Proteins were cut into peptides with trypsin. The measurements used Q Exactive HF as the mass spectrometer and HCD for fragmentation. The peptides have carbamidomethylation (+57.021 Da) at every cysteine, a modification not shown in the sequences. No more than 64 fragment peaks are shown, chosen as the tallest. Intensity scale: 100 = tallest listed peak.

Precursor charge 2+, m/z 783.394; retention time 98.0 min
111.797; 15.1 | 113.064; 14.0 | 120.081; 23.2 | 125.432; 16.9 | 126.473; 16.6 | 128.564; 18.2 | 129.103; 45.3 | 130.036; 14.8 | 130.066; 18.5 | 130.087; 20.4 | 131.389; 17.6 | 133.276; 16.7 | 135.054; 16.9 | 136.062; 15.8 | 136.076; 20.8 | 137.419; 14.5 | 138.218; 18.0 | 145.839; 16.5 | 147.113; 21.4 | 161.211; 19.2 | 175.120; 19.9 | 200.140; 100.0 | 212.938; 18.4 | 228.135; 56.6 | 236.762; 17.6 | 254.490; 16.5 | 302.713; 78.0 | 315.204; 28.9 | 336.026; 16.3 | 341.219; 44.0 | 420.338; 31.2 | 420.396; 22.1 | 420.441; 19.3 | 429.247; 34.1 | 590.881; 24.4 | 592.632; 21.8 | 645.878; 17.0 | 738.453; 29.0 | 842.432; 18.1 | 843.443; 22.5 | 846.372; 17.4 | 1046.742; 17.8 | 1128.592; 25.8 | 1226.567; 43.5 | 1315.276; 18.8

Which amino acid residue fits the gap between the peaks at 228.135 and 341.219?
Peak-to-peak difference 113.084; matches leucine or isoleucine (L/I), residue mass 113.084.

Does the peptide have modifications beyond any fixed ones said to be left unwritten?
Modified: yes (oxidation on M6 and phosphorylation on T8).

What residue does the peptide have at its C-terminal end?
Lysine, symbol K.

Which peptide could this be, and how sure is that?
NLINQM[+15.9949]LT[+79.9663]INPAK
Confidence: firm, 99%

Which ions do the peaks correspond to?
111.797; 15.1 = unassigned | 113.064; 14.0 = unassigned | 120.081; 23.2 = unassigned | 125.432; 16.9 = unassigned | 126.473; 16.6 = unassigned | 128.564; 18.2 = unassigned | 129.103; 45.3 = y1-H2O | 130.036; 14.8 = unassigned | 130.066; 18.5 = unassigned | 130.087; 20.4 = y1-NH3 | 131.389; 17.6 = unassigned | 133.276; 16.7 = unassigned | 135.054; 16.9 = unassigned | 136.062; 15.8 = unassigned | 136.076; 20.8 = unassigned | 137.419; 14.5 = unassigned | 138.218; 18.0 = unassigned | 145.839; 16.5 = unassigned | 147.113; 21.4 = y1 | 161.211; 19.2 = unassigned | 175.120; 19.9 = unassigned | 200.140; 100.0 = a2 | 212.938; 18.4 = unassigned | 228.135; 56.6 = b2 | 236.762; 17.6 = unassigned | 254.490; 16.5 = unassigned | 302.713; 78.0 = unassigned | 315.204; 28.9 = y3 | 336.026; 16.3 = unassigned | 341.219; 44.0 = b3 | 420.338; 31.2 = unassigned | 420.396; 22.1 = unassigned | 420.441; 19.3 = unassigned | 429.247; 34.1 = y4 | 590.881; 24.4 = unassigned | 592.632; 21.8 = unassigned | 645.878; 17.0 = unassigned | 738.453; 29.0 = y7-H3PO4 | 842.432; 18.1 = unassigned | 843.443; 22.5 = b7 | 846.372; 17.4 = unassigned | 1046.742; 17.8 = unassigned | 1128.592; 25.8 = unassigned | 1226.567; 43.5 = unassigned | 1315.276; 18.8 = unassigned